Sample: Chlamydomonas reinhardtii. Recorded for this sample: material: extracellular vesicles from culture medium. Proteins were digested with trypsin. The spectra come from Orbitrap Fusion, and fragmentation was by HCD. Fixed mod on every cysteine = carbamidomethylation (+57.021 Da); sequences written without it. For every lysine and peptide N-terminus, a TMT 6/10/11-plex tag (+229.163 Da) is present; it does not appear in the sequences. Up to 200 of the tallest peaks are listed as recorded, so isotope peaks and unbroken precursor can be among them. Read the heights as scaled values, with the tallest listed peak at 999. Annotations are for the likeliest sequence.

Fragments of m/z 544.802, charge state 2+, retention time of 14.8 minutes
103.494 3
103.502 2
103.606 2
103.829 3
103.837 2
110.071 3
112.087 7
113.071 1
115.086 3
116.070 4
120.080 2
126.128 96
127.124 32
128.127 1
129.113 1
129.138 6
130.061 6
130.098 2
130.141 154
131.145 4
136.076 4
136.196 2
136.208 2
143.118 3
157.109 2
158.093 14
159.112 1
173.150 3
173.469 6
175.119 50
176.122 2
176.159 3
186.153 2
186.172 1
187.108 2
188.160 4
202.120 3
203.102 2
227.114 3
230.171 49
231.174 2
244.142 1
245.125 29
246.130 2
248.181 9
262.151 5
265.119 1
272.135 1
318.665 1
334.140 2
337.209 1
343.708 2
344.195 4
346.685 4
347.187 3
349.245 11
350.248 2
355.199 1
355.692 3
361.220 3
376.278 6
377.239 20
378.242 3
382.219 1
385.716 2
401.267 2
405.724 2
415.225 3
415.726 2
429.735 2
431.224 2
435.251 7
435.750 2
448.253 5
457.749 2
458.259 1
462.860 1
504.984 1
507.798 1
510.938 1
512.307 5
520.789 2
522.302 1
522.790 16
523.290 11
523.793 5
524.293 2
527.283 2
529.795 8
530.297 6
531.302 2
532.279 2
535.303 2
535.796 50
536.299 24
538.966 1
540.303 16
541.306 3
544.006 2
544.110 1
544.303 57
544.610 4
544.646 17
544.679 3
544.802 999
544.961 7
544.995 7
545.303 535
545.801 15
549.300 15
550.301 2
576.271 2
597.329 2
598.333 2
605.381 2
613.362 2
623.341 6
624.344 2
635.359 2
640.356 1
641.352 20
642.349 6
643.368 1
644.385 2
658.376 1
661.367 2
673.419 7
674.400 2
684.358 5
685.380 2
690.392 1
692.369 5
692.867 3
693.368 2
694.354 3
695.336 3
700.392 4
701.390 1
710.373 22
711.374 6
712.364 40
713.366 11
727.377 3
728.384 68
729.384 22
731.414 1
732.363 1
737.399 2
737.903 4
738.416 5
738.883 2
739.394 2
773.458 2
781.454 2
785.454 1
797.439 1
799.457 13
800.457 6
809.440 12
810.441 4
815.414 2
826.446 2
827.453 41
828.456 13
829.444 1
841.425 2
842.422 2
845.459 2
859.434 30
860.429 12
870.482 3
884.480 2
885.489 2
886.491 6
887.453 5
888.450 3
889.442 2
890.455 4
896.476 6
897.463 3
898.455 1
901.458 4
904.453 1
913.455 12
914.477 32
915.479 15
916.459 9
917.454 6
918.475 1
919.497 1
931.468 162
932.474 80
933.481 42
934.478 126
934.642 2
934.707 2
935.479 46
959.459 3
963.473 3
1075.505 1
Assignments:
544.802 → prec(2+)
545.303 → prec(2+) M+1
130.141 → tag reporter
126.128 → tag reporter
728.384 → b4
535.796 → prec-18(2+)
175.119 → y1
230.171 → tag ion
827.453 → b5
712.364 → y6
914.477 → b6
127.124 → tag reporter
245.125 → y2-17
536.299 → prec-18(2+) M+1
729.384 → b4 M+1
710.373 → b4-18
641.352 → b3
377.239 → b1
540.303 → b2
545.801 → prec(2+) M+2
549.300 → y5
915.479 → b6 M+1
158.093 → y1-17
799.457 → a5
828.456 → b5 M+1
809.440 → b5-18
713.366 → y6 M+1
349.245 → a1
112.087 → immonium R-17
711.374 → b4-18 M+1
896.476 → b6-18
623.341 → b3-18
642.349 → b3 M+1
129.138 → tag reporter
886.491 → a6
800.457 → a5 M+1
262.151 → y2
512.307 → a2
448.253 → y4
700.392 → a4
810.441 → b5-18 M+1
131.145 → tag reporter
344.195 → y3-17
136.076 → immonium Y
541.306 → b2 M+1
695.336 → y6-17
694.354 → y6-18
378.242 → b1 M+1
361.220 → y3
550.301 → y5 M+1
231.174 → tag ion M+1
613.362 → a3
176.122 → y1 M+1
120.080 → immonium F
157.109 → y1-18
431.224 → y4-17
187.108 → int SV
246.130 → y2-17 M+1
350.248 → a1 M+1
624.344 → b3-18 M+1
532.279 → y5-17
265.119 → int YT
244.142 → y2-18
701.390 → a4 M+1
128.127 → tag reporter
129.113 → immonium R
159.112 → int SV-28
Peptide: FYTSVSR [confident, 99%]
PTMs: only the fixed ones
Calculated monoisotopic mass: 1087.5865 Da
Intensity explained: 73%
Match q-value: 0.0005